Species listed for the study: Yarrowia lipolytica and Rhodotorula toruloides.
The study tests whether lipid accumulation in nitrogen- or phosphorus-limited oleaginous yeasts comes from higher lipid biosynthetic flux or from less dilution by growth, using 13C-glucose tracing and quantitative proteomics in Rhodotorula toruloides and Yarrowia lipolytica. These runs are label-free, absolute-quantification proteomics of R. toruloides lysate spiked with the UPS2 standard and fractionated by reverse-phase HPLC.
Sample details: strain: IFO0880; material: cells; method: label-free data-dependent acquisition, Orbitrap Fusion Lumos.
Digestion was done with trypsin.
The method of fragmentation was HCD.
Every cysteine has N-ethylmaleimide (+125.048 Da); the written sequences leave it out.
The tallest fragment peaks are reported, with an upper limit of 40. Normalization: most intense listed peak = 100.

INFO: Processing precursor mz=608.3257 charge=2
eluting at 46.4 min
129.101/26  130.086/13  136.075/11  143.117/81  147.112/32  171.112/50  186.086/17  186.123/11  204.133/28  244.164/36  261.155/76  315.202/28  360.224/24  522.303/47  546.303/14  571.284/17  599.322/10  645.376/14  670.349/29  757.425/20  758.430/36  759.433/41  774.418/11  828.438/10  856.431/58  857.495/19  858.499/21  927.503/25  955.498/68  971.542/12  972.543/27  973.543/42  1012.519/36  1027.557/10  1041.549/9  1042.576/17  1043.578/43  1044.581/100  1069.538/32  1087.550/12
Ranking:
#1 GDRIEVWVGGK (confidence 99%)
Formula: C54H86N16O16
Calculated monoisotopic mass: 1214.6408 Da
Share of listed intensity explained: 49%
Bonds covered: 8 of 10
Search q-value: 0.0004
Fragment ions: 261.16 y3, 955.50 b8, 856.43 b7, 522.30 y9(2+), 1012.52 b9, 1069.54 b10, 147.11 y1, 670.35 b6, 204.13 y2, 129.10 y1-H2O, 927.50 a8, 360.22 y4, 571.28 b5, 546.30 y5, 645.38 y6, 130.09 y1-NH3, 774.42 y7, 186.12 y2-H2O, 599.32 prec-H2O(2+), 828.44 a7, 1041.55 a10